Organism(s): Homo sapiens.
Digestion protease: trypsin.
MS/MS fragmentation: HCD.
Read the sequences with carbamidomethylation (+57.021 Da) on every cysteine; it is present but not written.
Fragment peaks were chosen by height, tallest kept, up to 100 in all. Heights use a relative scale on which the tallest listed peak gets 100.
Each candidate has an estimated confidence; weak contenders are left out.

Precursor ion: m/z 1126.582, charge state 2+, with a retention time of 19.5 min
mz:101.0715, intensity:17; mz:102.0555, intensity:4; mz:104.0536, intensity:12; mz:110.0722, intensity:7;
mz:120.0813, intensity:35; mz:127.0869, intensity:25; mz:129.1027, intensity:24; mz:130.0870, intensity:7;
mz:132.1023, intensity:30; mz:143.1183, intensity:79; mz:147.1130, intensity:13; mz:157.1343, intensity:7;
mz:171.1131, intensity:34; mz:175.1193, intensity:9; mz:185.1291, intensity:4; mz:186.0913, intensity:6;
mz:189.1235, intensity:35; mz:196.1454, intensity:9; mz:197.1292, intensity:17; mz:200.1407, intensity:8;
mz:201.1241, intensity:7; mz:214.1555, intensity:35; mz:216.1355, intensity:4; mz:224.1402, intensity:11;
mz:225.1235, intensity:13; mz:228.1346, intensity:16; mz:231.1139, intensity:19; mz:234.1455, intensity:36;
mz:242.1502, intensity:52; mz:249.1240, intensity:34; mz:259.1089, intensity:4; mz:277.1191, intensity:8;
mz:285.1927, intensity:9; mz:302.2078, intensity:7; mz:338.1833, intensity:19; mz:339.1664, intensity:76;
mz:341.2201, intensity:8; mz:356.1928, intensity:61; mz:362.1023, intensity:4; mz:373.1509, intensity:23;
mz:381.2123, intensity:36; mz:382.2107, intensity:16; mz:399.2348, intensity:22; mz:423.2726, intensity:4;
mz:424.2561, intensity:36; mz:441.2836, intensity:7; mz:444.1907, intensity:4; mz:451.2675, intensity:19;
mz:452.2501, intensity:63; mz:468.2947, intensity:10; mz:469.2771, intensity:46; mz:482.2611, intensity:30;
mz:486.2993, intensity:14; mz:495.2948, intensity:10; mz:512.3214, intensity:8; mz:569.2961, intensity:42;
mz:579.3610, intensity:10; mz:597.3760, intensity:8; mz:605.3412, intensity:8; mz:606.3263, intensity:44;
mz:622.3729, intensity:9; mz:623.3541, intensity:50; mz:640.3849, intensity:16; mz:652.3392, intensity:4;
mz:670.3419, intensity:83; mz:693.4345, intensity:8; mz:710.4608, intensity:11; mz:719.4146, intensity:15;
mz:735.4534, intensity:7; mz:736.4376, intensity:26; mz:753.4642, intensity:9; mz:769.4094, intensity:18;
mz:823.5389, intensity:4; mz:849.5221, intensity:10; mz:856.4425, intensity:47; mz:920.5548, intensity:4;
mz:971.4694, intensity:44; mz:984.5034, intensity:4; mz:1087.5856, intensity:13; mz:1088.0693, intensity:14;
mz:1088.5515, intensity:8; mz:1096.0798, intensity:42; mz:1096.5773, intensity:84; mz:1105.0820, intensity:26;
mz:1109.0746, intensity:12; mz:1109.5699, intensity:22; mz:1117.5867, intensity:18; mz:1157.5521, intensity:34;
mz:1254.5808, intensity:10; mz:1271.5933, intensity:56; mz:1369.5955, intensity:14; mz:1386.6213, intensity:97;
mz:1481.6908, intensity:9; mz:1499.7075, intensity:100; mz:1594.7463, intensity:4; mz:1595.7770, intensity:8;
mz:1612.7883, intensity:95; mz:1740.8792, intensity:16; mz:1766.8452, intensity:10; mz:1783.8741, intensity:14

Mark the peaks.
a1 = 101.0715, imm. F = 120.0813, y1-H2O = 129.1027, y1-NH3 = 130.0870, y1 = 147.1130, int(LN-CO) = 200.1407, int(VT) = 201.1241, a2 = 214.1555, y2-H2O = 216.1355, b2-H2O = 224.1402, b2-NH3 = 225.1235, int(LN) = 228.1346, int(TF-H2O) = 231.1139, y2 = 234.1455, b2 = 242.1502, int(TF) = 249.1240, int(LK(carb)) = 285.1927, b3-H2O = 338.1833, b3-NH3 = 339.1664, int(LNL) = 341.2201, b3 = 356.1928, y3 = 381.2123, int(NLK(carb)) = 399.2348, a4 = 441.2836, b4-H2O = 451.2675, b4-NH3 = 452.2501, b4 = 469.2771, y4 = 482.2611, int(LNLK(carb)) = 512.3214, y5 = 569.2961, b5-H2O = 622.3729, b5-NH3 = 623.3541, b5 = 640.3849, y6 = 670.3419, b6-H2O = 735.4534, b6-NH3 = 736.4376, b6 = 753.4642, y7 = 769.4094, b7-NH3 = 849.5221, y8 = 856.4425, y9 = 971.4694, prec-H2O^2+ = 1117.5867, y10 = 1157.5521, y11 = 1271.5933, y12-NH3 = 1369.5955, y12 = 1386.6213, y13-H2O = 1481.6908, y13 = 1499.7075, y14 = 1612.7883, y15 = 1783.8741

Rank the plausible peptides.
QLNLK(carb)LLDNWDSVTSTFSK (99%)

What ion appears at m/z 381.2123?
That peak, m/z 381.2123, is y3: the last 3 residues (FSK), charge 1+.

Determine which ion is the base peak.
The peak at m/z 1499.7075 is the ion y13, which here means the last 13 residues (LDNWDSVTSTFSK), charge 1+.